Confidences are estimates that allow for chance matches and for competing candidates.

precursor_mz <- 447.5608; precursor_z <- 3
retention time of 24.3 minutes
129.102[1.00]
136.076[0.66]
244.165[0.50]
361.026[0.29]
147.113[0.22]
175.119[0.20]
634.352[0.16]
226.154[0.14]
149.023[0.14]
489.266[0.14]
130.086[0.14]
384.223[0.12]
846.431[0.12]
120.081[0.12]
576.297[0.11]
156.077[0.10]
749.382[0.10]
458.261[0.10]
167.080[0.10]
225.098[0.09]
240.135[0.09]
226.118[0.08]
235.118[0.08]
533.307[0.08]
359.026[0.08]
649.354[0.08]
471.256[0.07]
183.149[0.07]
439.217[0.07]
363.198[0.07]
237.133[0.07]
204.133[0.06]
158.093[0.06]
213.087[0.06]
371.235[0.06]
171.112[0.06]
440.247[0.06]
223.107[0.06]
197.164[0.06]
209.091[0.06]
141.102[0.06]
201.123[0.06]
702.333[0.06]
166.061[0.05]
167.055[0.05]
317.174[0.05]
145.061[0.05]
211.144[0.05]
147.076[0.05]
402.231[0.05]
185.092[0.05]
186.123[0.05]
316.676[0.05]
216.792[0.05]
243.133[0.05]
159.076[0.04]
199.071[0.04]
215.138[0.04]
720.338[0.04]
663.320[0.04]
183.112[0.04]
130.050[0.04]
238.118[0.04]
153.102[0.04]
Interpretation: KIESYGSSSGTPK [confident]
Molecular formula: C57H93N15O22; Calculated mass: 1339.6620 Da; Precursor mass error: -1.0 ppm; Intensity explained: 47%; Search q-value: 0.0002; Precursor neutral mass: 1339.661 Da
Peaks accounted for:
* 147.113 = y1
* 244.165 = y2
* 402.231 = y4
* 489.266 = y5
* 576.297 = y6
* 458.261 = b4
* 129.102 = y1-H2O
* 130.086 = y1-NH3
* 226.154 = y2-H2O
* 384.223 = y4-H2O
* 471.256 = y5-H2O
* 702.333 = y8-H2O
* 440.247 = b4-H2O
* 136.076 = imm. Y

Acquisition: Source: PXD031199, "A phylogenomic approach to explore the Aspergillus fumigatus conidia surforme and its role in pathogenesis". Trypsin shaving of the conidial surface of four Aspergillus species (A. fumigatus, A. fischeri, A. oerlinghausenensis, A. lentulus) in resting and swollen (4 h germinated) conidia. The aim is to find surface proteins unique to A. fumigatus. Three biological replicates per species. Recorded for this sample: material: conidial surface peptides (trypsin shaving); medium: potato dextrose agar. Enzyme: trypsin. The instrument was Q Exactive HF.